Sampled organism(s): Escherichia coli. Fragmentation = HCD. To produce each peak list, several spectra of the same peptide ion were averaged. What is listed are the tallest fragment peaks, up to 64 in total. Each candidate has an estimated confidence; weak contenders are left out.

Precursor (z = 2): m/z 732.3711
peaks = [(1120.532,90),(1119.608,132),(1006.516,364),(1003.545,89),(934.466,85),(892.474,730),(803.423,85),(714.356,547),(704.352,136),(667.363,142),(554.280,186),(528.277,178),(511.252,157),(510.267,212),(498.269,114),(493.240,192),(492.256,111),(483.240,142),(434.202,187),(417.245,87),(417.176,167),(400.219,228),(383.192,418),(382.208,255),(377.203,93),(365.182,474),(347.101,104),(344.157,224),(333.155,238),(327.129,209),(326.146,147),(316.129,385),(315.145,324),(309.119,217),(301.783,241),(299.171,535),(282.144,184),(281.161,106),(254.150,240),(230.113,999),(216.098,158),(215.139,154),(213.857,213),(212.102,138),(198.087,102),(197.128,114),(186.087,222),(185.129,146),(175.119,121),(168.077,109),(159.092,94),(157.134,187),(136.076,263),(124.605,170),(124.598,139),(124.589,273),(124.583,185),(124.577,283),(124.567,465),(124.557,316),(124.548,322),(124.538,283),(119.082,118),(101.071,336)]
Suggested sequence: QSQIN(deam)PQLAGHGGR, high, 99%
Modifications: deamidation on N5
Molecular formula: C60H98N22O21
Share of listed intensity explained: 17%
Backbone bonds with an ion: 7 of 13
Protein match: Fe/S biogenesis protein NfuA (nfuA, P63020)
Protein positions: 116-129
Protein's organism: Escherichia coli
Identified fragments: {"175.119": "y1", "483.240": "y5", "554.280": "y6", "667.363": "y7", "892.474": "y9", "216.098": "b2", "344.157": "b3", "198.087": "b2-H2O", "326.146": "b3-H2O", "327.129": "b3-NH3", "101.071": "a1"}